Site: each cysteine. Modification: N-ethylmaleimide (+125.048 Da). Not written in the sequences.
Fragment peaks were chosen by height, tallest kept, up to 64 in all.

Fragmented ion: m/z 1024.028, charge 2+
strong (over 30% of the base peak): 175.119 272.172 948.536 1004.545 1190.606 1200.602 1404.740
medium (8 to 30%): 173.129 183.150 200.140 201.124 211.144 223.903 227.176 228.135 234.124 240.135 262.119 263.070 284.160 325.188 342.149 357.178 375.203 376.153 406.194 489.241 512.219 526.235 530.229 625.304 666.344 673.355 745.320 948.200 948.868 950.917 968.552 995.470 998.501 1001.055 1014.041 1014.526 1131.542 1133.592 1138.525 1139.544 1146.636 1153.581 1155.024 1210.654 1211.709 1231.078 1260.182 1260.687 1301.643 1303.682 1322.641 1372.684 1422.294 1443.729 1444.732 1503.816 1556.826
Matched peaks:
406.194,y4
666.344,y6 +FL
1004.545,y9 +PQI
1133.592,y10 +E
1190.606,y11 +G
1303.682,y12 +L
1404.740,y13 +T
1503.816,y14 +V
342.149,b2 +IC
526.235,b4-H2O
625.304,b5-H2O
530.229,internal CTTV
Matches:
1. ICTTVTLGEPQIFLGSDK	99%
Elemental formula: C91H147N21O30S
Theoretical neutral mass: 2046.0343 Da
Share of listed intensity explained: 25%
Backbone bonds with an ion: 9 of 17
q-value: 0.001
From protein: Kinesin-like protein (Klp31E, Q9NGN7)
Protein positions: 34-51
Protein's organism: Drosophila melanogaster
Measured neutral mass: 2046.041 Da
Stretches of unproven order: I1-C2, P10-I12, F13-L14, G15-K18
Probably co-isolated: DM[Oxidation]LLLAATPEDQSLWVAR (2+), giving y1 175.119, b2 263.070, b3 376.153, b4 489.241, y10 1200.602, y11 1301.643, y12 1372.684, y13 1443.729

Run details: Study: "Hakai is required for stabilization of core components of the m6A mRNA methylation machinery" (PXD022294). Source organism: Drosophila melanogaster. The protease here was trypsin. Acquired on Q Exactive Plus with HCD.